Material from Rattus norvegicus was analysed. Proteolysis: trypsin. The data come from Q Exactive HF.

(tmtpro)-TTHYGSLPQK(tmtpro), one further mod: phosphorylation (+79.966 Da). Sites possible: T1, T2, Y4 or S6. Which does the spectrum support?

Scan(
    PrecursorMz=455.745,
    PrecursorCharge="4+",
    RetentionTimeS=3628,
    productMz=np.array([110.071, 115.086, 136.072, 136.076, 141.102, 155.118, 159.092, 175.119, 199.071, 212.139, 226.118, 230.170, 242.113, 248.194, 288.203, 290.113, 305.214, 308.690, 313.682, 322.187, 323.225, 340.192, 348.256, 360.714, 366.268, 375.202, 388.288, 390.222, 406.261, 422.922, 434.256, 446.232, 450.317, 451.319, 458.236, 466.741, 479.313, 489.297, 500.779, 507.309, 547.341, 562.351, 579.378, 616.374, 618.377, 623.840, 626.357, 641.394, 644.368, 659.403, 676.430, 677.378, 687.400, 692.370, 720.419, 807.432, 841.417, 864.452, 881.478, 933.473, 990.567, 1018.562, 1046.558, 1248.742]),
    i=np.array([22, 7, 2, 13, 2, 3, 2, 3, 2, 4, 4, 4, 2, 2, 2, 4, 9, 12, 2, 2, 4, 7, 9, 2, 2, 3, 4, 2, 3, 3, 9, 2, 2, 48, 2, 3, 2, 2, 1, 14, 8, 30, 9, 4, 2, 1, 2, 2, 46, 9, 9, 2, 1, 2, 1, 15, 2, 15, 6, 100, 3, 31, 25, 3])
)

Fits S6, not Y4: b4 at 807.432 and b5 at 864.452. With the modification on S6 there is a fit to b3 at 644.368, b4 at 807.432 and b5 at 864.452; with it on T2 there is not. ion(s): b3 at 644.368, b4 at 807.432 and b5 at 864.452 | fits: S6 | does not fit: T1. (tmtpro)-TTHYGS(ph)LPQK(tmtpro), with S6 as the site.

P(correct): 0.99
Peak labels:
451.319,y1 +K(tmtpro)
579.378,y2 +Q
676.430,y3 +P
406.261,b1 +(tmtpro)-T
507.309,b2 +T
644.368,b3 +H
807.432,b4 +Y
864.452,b5 +G
562.351,y2-NH3
659.403,y3-NH3
489.297,b2-H2O
626.357,b3-H2O
313.682,b3-H2O^2
933.473,b6-H3PO4
1046.558,b7-H3PO4
479.313,a2
616.374,a3
226.118,internal PQ
110.071,H immonium
136.076,Y immonium
305.214,cleaved tag